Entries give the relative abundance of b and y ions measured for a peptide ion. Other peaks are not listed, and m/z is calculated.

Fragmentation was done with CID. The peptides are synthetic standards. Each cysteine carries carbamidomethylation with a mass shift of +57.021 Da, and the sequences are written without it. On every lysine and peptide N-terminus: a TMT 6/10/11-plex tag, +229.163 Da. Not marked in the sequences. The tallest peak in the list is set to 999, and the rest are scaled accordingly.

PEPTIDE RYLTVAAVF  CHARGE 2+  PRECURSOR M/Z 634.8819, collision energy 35
265.155	30	y2
382.237	10	b4++
431.771	40	b5++
467.290	160	b6++
502.808	999	b7++
552.342	939	b8++
662.419	10	b3
763.466	10	b4
862.535	30	b5
933.572	50	b6
1004.609	230	b7
1103.677	30	b8

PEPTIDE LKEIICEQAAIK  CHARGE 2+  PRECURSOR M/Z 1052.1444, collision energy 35
343.254	70	b1
376.276	889	y1
489.360	509	y2
560.397	410	y3
608.380	50	b6++
631.434	310	y4
672.902	210	b7++
700.512	330	b2
736.931	490	b8++
759.493	410	y5
772.450	500	b9++
807.968	789	b10++
829.555	789	b3
864.510	270	b11++
881.021	579	y11++
888.535	240	y6
942.639	739	b4
1055.723	250	b5
1161.650	539	y8
1215.754	160	b6
1274.734	460	y9
1344.796	529	b7
1403.777	370	y10
1472.855	490	b8
1543.892	589	b9
1614.929	839	b10
1728.013	999	b11
1761.034	170	y11

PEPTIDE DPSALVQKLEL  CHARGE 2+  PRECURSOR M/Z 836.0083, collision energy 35
345.197	480	b1
529.282	40	b3
571.871	50	y8++
600.319	120	b4
649.398	470	b8++
663.913	40	y10++
705.940	490	b9++
713.403	180	b5
731.486	120	y4
770.461	999	b10++
812.472	150	b6
859.545	150	y5
940.530	80	b7
958.613	180	y6
1071.698	100	y7
1142.735	60	y8
1229.767	20	y9
1326.819	609	y10

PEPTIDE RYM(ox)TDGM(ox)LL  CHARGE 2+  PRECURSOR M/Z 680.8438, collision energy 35
245.186	20	y2
386.271	20	b1
399.212	10	b4++
449.243	50	y4
456.726	999	b5++
485.237	20	b6++
549.335	20	b2
558.754	130	b7++
615.296	270	b8++
665.317	20	y6
696.370	20	b3
912.445	170	b5
969.466	10	b6
1116.502	20	b7

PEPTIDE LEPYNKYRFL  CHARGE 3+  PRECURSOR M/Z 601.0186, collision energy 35
279.170	25	y2
343.254	86	b1
435.271	12	y3
472.297	493	b2
478.300	74	y5++
535.321	185	y6++
569.350	86	b3
665.379	999	y8++
683.892	99	b7++
729.901	160	y9++
732.413	74	b4
846.456	12	b5

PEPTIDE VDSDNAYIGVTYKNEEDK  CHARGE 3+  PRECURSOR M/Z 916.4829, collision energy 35
329.239	50	b1
375.198	20	y4++
376.276	380	y1
444.266	230	b2
491.303	90	y2
531.298	20	b3
610.848	40	y6++
620.345	80	y3
646.325	360	b4
692.380	90	y7++
742.904	210	y8++
749.388	80	y4
760.367	100	b5
792.438	80	y9++
820.948	180	y10++
831.405	250	b6
863.431	200	y5
877.490	200	y11++
943.009	160	b13++
959.022	140	y12++
994.468	350	b7
1000.030	120	b14++
1051.562	519	y14++
1064.552	160	b15++
1107.552	150	b8
1109.076	120	y15++
1129.073	210	b16++
1152.592	470	y16++
1164.573	110	b9
1186.587	999	b17++
1210.105	280	y17++
1220.689	70	y6
1263.642	100	b10
1364.690	20	b11
1383.752	60	y7
1484.800	100	y8
1583.868	10	y9
1640.890	60	y10
1753.974	20	y11

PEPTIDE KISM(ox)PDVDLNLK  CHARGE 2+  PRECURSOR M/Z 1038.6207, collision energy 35
376.276	160	y1
489.360	110	y2
573.833	20	b6++
587.428	290	b1
603.403	110	y3
680.881	30	b8++
700.512	220	b2
716.487	999	y4
737.423	10	b9++
787.544	110	b3
794.444	40	b10++
831.514	120	y5
850.987	40	b11++
930.582	589	y6
934.580	200	b4
1142.662	350	y8
1146.659	300	b6
1245.728	50	b7
1289.697	60	y9
1360.755	460	b8
1376.729	110	y10
1473.839	50	b9
1489.813	110	y11
1587.882	50	b10
1700.966	70	b11

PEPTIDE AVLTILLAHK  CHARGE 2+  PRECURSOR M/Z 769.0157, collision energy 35
301.207	170	b1
376.276	420	y1
400.276	280	b2
512.839	80	y7++
513.360	999	b3
569.381	20	y8++
584.372	609	y3
614.407	350	b4
618.916	50	y9++
697.456	440	y4
727.492	450	b5
810.540	519	y5
840.576	719	b6
923.624	220	y6
953.660	649	b7
1024.697	979	b8
1137.756	330	y8
1161.756	110	b9
1236.824	180	y9

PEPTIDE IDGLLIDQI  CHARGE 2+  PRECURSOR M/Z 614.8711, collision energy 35
260.160	50	y2
343.254	40	b1
375.187	300	y3
458.281	20	b2
488.271	120	y4
515.303	40	b3
628.387	180	b4
741.471	450	b5
771.461	10	y7
854.555	999	b6
886.488	30	y8
969.582	160	b7
1097.640	50	b8

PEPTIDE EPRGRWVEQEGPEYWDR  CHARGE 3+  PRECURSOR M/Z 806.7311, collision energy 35
359.213	90	b1
413.248	20	b5++
476.225	20	y3
506.288	10	b6++
555.822	20	b7++
612.367	70	b3
620.343	150	b8++
639.289	100	y4
684.373	50	b9++
748.894	380	b10++
768.331	20	y5
777.405	40	b11++
797.352	10	y12++
825.489	10	b5
865.384	30	y6
890.452	220	b13++
903.913	80	y14++
922.405	140	y7
971.984	20	b14++
1030.490	60	y16++
1051.448	40	y8
1065.024	30	b15++
1122.537	999	b16++
1179.506	40	y9
1593.697	10	y12